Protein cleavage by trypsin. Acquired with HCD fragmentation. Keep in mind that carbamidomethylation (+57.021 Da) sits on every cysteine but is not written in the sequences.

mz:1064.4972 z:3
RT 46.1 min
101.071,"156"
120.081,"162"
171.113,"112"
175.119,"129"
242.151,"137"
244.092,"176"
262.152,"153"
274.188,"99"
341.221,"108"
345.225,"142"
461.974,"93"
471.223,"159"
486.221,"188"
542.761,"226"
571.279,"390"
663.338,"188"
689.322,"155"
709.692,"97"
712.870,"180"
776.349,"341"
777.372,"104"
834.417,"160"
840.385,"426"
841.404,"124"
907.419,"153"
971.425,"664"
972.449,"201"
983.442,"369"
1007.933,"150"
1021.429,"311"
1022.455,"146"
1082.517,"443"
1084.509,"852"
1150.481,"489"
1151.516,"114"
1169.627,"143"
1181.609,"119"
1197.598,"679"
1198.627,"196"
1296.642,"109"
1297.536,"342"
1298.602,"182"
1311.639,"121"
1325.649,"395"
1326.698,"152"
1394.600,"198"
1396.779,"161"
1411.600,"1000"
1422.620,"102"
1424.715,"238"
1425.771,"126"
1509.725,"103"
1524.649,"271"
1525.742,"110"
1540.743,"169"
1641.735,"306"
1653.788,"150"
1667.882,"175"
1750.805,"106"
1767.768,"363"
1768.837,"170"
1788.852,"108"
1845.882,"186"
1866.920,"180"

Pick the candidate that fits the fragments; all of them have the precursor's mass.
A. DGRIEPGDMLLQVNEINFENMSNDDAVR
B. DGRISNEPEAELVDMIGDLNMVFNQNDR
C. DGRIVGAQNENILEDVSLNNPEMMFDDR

A = DGRIEPGDMLLQVNEINFENMSNDDAVR. How many b and y ions does each candidate match? 23 for A, 4 for B and 1 for C.

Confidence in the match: 99%
Annotated peaks:
101.071,Imm-Q
120.081,Imm-F
171.113,int. AV
175.119,y1
242.151,int. LQ
244.092,int. NE
274.188,y2
341.221,int. LQV
345.225,y3
471.223,int. QVNE
486.221,b9^2
542.761,b10^2
571.279,b5
663.338,b12^2
689.322,y6
712.870,b13^2
776.349,y7
834.417,b15^2
840.385,b8
971.425,b9
1021.429,y9
1084.509,b10
1150.481,y10
1197.598,b11
1297.536,y11
1325.649,b12
1411.600,y12
1424.715,b13
1524.649,y13
1767.768,y15